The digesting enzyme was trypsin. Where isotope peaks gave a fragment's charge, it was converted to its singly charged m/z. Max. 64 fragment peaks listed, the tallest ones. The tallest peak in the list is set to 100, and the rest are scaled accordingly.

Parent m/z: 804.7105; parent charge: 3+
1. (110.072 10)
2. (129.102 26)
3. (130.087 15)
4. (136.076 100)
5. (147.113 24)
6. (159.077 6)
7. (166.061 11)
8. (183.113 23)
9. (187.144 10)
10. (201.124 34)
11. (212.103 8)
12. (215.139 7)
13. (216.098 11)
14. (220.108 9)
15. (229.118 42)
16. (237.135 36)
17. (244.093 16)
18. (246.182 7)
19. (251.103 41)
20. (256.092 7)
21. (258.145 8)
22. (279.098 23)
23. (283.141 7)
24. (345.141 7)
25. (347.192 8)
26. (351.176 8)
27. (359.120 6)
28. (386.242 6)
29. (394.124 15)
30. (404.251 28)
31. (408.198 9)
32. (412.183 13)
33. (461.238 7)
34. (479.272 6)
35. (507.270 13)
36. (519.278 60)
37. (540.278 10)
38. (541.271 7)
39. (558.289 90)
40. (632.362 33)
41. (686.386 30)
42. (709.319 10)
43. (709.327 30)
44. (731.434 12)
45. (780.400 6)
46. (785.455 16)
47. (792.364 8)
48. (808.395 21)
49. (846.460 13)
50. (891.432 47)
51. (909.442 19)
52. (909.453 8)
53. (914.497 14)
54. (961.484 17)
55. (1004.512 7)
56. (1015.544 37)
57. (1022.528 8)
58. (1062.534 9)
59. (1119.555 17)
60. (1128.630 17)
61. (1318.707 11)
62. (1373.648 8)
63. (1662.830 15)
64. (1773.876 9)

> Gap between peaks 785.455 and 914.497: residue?
Here the gap is 129.042, a match for glutamate (E) with its residue mass of 129.043.

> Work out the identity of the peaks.
y1 +K 147.11
y3 +AE 347.19
y4 +N 461.24
y5 +P 558.29
y6 +K 686.39
y7 +V 785.46
y8 +E 914.50
y9 +T 1015.54
y10 +L 1128.63
y11 +W(+3.99) 1318.71
y14 +TNE 1662.83
b2 +ID 229.12
y1-H2O 129.10
y1-NH3 130.09
y2-H2O 258.15
y5-H2O 540.28
y15-NH3 1773.88
a2 201.12
internal LT-CO 187.14
internal PN 212.10
internal LT 215.14
internal TN 216.10
internal DQ 244.09
internal DY-CO 251.10
internal DY 279.10
internal PNA 283.14
internal DQT 345.14
internal DDQ 359.12
internal DYD 394.12
internal PNAE 412.18
imm(Y) 136.08

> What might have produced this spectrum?
IDYDDQTNEW(+3.99)LTEVKPNAEK (probable, 90%)

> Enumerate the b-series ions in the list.
b2.

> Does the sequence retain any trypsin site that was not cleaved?
Count: 0.

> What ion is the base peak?
The signal at m/z 136.076 corresponds to imm(Y), namely the immonium ion of tyrosine.

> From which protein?
Heat shock protein 70 cognate-interacting protein-like protein (A0A5Q0TYX2, Spodoptera frugiperda), residues 220 to 239 (shared; other genes: 3).